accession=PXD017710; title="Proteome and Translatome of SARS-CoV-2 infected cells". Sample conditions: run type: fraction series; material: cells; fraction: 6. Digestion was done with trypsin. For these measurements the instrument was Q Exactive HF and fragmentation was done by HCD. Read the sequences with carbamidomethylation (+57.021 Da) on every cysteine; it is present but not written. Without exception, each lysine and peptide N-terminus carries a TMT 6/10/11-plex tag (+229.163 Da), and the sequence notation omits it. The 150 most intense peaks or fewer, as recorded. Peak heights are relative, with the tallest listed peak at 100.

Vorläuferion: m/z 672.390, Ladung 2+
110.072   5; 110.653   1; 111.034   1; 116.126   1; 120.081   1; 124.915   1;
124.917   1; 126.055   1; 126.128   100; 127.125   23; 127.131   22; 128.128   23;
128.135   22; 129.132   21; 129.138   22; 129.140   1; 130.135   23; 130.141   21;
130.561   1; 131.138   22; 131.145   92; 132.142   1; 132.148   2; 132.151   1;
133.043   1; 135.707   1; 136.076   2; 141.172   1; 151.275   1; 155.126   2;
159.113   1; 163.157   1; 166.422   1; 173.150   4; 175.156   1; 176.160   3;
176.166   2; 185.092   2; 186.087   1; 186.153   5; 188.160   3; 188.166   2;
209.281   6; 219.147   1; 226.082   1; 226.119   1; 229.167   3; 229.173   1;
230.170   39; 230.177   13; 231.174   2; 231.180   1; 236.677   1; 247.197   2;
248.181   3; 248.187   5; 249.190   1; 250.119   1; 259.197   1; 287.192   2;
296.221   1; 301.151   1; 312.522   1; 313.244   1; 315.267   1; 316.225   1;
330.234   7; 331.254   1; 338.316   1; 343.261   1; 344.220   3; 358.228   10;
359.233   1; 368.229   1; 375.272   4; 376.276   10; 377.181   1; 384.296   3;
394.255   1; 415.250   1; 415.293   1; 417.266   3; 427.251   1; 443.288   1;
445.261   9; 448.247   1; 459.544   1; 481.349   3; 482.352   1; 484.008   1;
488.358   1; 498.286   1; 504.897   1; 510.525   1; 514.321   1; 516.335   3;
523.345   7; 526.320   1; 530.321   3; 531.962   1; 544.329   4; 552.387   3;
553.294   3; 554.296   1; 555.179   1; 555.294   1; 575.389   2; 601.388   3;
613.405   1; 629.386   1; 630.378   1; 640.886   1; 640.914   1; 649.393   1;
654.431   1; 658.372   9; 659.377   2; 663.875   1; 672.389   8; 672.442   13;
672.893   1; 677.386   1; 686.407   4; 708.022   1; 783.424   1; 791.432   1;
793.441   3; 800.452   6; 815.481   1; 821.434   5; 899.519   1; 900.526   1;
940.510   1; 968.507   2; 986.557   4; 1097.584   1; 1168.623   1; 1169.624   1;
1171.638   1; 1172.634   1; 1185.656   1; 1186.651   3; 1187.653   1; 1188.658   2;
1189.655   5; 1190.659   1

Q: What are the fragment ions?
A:
imm F 120.081
reporter 126.128
reporter 127.125
reporter 127.131
reporter 128.128
reporter 128.135
reporter 129.132
reporter 129.138
reporter 129.140
reporter 130.135
reporter 130.141
reporter 131.138
reporter 131.145
reporter iso1 132.142
reporter iso1 132.148
imm Y 136.076
cleaved tag 230.170
cleaved tag iso1 231.174
internal SVN 301.151
a(1) 330.234
b(1) 358.228
b(1) iso1 359.233
y(1) 376.276
internal VNY 377.181
a(2) 417.266
b(2)-H2O 427.251
b(2) 445.261
a(3) 516.335
y(2) 523.345
b(3)-H2O 526.320
b(3) 544.329
a(4) 630.378
b(4) 658.372
b(4) iso1 659.377
precursor-NH3++ 663.875
precursor++ 672.389
precursor++ iso1 672.893
y(3) 686.407
y(4)-NH3 783.424
a(5) 793.441
y(4) 800.452
b(5) 821.434
y(5) 899.519
y(5) iso1 900.526
a(6) 940.510
b(6) 968.507
y(6) 986.557

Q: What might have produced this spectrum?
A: QSVNYFK
Conf.: very high, 99%

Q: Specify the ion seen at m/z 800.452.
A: The peak at m/z 800.452 comes from y(4), that is, the last 4 residues (NYFK), charge 1+.

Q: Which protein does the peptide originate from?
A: A-kinase anchor protein 13 (AKAP13, Q12802), residues 2106 to 2112 (other genes whose proteins hold it: 1).

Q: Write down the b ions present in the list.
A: b1, b2, b3, b4, b5 and b6.

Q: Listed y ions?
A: y1, y2, y3, y4, y5 and y6.